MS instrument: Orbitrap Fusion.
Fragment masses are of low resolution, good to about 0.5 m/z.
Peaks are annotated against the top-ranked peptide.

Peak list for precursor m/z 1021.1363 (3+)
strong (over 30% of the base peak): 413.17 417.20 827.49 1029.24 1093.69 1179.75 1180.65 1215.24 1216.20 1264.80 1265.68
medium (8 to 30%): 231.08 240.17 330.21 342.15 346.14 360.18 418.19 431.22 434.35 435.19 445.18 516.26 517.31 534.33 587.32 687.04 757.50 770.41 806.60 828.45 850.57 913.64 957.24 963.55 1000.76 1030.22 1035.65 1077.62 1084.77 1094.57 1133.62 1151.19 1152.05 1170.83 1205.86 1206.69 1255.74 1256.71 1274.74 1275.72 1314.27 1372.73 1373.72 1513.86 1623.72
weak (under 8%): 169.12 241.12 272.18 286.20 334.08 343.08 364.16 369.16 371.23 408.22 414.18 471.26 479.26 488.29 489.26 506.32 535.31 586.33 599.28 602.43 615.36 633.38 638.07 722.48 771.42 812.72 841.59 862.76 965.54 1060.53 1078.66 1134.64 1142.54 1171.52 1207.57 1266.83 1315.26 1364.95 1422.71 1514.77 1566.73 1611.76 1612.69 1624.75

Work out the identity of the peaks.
{"1215.24": "y_26++", "1179.75": "y_25++", "1264.80": "y_27++", "827.49": "y_9+", "1093.69": "y_23++", "417.20": "b_4-H2O+", "1029.24": "y_22++", "1206.69": "y_12+", "516.26": "b_5-H2O+", "828.45": "y_9+ iso1", "770.41": "y_8+", "1314.27": "y_28++", "957.24": "y_20++", "1151.19": "y_24++", "435.19": "b_4+", "1077.62": "y_11+", "534.33": "b_5+", "963.55": "y_10+", "1084.77": "y_23-H2O++", "1000.76": "y_21++", "1255.74": "y_27-H2O++", "913.64": "y_19++", "1623.72": "y_17+", "517.31": "b_5-H2O+ iso1", "418.19": "b_4-H2O+ iso1", "169.12": "b_2-H2O+", "812.72": "y_17++", "272.18": "y_2+", "1207.57": "y_12+ iso1", "615.36": "b_6-H2O+", "334.08": "b_3+", "371.23": "y_3+", "506.32": "a_5+", "1078.66": "y_11+ iso1", "1422.71": "y_14+", "771.42": "y_8+ iso1", "586.33": "y_6+", "1624.75": "y_17+ iso1", "1060.53": "y_11-NH3+", "633.38": "b_6+", "1364.95": "y_29++", "1566.73": "y_16+"}

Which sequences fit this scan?
* ADFTVVAGDEGSSTTGGSSEENK(+8)GPSGSAVSR(+10) (confidence 0.99)

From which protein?
DNA ligase 3 (LIG3, P49916), residues 836 to 867.

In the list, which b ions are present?
b3, b4, b5 and b6.